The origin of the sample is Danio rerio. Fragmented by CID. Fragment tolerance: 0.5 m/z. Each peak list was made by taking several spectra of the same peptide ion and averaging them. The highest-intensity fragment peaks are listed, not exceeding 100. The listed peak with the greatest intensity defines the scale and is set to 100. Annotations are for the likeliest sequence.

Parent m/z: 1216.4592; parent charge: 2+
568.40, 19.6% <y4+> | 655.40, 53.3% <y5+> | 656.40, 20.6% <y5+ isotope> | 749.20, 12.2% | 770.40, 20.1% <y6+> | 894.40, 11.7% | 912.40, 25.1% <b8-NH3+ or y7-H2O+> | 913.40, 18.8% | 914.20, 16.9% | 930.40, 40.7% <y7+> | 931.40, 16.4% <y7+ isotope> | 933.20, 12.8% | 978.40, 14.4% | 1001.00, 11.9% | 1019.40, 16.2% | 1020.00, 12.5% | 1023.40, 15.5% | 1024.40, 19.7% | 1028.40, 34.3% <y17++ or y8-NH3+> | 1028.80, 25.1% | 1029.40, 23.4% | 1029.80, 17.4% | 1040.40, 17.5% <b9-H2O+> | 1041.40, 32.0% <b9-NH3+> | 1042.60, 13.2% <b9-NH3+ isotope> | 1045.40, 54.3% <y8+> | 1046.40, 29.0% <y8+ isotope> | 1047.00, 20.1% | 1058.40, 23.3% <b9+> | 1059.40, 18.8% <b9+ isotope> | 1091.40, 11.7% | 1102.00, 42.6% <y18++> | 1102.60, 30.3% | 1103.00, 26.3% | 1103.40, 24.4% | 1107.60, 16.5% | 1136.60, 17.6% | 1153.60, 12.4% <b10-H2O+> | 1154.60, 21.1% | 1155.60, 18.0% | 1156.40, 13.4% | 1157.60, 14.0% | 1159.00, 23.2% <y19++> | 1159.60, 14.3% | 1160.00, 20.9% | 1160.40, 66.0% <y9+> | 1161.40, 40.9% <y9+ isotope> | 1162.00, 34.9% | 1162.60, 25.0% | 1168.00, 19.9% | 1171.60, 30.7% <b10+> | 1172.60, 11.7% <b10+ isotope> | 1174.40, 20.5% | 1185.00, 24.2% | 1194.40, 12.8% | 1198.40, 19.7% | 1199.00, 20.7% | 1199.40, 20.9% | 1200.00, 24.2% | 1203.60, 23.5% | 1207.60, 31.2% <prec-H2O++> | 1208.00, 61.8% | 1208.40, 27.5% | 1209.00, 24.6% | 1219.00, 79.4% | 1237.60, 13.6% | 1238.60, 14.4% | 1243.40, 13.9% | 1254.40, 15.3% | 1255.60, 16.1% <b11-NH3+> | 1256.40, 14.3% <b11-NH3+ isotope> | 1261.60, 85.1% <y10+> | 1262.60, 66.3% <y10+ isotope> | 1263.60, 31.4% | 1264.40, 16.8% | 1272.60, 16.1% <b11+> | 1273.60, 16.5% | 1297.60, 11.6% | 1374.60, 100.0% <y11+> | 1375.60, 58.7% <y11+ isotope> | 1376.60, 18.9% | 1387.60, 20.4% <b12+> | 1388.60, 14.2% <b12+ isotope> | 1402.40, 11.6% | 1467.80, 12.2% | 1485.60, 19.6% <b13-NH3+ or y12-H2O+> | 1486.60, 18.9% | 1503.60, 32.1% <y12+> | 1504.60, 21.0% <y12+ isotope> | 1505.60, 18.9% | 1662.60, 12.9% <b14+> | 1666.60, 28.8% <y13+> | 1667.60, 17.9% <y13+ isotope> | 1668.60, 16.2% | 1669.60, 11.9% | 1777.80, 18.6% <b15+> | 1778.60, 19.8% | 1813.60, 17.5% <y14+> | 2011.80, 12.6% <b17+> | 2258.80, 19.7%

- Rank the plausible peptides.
  - DNFGGQM[Oxidation]YELTDDC[Carbamidomethyl]DSFMDR (0.99)

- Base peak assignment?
  m/z 1374.60 is due to y11+, that is, the last 11 residues (LTDDCDSFMDR), charge 1+.